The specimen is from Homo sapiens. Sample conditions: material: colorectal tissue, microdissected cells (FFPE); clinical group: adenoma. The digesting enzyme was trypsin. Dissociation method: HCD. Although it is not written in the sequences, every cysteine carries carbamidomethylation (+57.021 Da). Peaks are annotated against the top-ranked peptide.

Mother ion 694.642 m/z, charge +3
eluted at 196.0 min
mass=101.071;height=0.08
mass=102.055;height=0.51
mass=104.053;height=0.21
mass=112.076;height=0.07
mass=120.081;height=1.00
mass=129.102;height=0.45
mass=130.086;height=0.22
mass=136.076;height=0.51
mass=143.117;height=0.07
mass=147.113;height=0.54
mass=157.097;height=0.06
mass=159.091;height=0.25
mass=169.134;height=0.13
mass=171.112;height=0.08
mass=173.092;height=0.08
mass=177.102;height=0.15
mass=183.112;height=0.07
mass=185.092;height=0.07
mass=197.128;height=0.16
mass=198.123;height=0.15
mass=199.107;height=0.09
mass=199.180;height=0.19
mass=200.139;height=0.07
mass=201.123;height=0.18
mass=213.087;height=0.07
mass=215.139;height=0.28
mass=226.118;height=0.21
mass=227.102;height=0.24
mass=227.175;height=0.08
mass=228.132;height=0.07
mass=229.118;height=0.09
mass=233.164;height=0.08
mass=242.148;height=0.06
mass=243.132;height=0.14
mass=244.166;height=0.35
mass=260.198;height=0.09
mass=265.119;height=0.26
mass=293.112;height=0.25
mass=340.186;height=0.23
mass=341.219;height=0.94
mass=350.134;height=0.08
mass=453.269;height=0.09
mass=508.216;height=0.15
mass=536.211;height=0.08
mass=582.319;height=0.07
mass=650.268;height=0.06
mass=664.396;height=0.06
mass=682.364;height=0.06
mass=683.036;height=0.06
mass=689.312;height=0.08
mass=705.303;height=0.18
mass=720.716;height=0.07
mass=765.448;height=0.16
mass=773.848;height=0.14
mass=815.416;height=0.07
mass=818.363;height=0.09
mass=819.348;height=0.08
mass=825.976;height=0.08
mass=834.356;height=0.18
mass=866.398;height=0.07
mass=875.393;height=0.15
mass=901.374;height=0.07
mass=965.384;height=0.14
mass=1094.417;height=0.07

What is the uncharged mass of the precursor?
Multiplying (m/z − 1.00728) by 3 gives a neutral mass of 2080.904 Da.

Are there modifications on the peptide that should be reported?
Yes. Modification(s): oxidation on M14.

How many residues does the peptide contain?
Peptide length = 17 residues.

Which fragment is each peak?
y1 +K at 147.11, y2 +P at 244.17, y3 +P at 341.22, y3^2 at 171.11, y6 +GCM[Oxidation] at 705.30, y7 +E at 834.36, y8 +M at 965.38, y9 +E at 1094.42, y13^2 at 773.85, b2 +YE at 293.11, b3 +G at 350.13, b4 +W at 536.21, b7 +PEL at 875.39, y1-H2O at 129.10, y1-NH3 at 130.09, a2 at 265.12, a4 at 508.22, internal PE-CO at 199.11, internal LL-CO at 199.18, internal EL-CO at 215.14, internal PE at 227.10, internal LL at 227.18, internal EL at 243.13, internal PEL at 340.19, internal PELL at 453.27, immonium E at 102.06, immonium M at 104.05, immonium Y at 136.08, immonium W at 159.09

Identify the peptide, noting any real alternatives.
{"YEGWPELLEMEGCM[Oxidation]PPK": "85%", "YEGWPELLEM[Oxidation]EGCMPPK": "10%"}
The fragments leave the site open.